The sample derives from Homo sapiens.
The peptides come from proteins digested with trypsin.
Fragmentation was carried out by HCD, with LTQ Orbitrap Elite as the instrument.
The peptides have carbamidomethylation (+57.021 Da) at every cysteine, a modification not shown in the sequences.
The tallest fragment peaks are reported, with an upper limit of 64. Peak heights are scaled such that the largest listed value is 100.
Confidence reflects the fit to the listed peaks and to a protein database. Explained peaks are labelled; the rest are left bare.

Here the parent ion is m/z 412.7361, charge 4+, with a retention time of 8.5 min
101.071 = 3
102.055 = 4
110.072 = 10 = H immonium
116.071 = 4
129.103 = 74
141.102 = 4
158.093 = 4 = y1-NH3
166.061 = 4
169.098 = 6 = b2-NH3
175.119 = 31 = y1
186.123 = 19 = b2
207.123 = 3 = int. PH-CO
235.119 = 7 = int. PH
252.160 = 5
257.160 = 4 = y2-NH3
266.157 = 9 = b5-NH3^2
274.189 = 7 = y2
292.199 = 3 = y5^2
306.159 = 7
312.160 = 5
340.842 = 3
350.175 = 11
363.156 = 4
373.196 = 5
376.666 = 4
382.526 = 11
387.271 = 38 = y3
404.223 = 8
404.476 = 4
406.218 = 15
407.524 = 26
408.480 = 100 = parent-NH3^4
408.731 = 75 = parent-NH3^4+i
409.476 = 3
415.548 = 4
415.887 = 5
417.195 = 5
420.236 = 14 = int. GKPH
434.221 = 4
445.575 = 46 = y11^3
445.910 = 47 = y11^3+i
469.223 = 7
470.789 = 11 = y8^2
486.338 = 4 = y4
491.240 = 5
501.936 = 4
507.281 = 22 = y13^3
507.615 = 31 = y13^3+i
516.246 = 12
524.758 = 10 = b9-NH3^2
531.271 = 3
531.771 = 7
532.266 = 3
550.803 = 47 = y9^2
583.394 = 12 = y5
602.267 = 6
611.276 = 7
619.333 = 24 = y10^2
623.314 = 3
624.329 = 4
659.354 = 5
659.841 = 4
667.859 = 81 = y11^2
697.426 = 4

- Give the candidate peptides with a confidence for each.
  1. KGKPHCSRNPVLVR (very strong)

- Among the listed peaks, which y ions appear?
  y1, y2, y3, y4, y5, y8, y9, y10, y11 and y13.